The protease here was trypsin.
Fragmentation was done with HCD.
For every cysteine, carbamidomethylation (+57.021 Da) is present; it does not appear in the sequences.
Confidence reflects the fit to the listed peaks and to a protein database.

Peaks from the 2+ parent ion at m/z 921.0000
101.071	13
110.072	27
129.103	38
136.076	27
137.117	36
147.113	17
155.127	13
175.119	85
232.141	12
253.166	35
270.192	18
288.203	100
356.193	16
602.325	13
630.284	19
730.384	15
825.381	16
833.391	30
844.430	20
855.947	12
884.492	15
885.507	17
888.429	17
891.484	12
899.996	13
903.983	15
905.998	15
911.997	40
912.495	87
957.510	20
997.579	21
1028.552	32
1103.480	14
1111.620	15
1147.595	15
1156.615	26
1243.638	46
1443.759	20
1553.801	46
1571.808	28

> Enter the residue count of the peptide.
A total of 16 residues.

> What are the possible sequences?
LRQSLSQALNQNAELR
Conf.: 0.99

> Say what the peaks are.
  101.071 immonium Q
  175.119 y(1)
  253.166 b(2)-NH3
  270.192 b(2)
  288.203 y(2)
  356.193 int. LNQ
  602.325 y(5)
  730.384 y(6)
  844.430 y(7)
  855.947 y(15)-NH3++
  884.492 b(8)
  911.997 prec-H2O++
  912.495 prec-NH3++
  957.510 y(8)
  997.579 b(9)
  1028.552 y(9)
  1111.620 b(10)
  1156.615 y(10)
  1243.638 y(11)
  1443.759 y(13)
  1553.801 b(14)
  1571.808 y(14)

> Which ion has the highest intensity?
Peak at m/z 288.203, assigned y(2): the last 2 residues (LR), charge 1+.

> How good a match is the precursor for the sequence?
Error -3.3 ppm vs. calculated m/z 921.0030.

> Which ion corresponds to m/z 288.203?
m/z 288.203 = y(2); the last 2 residues (LR), charge 1+.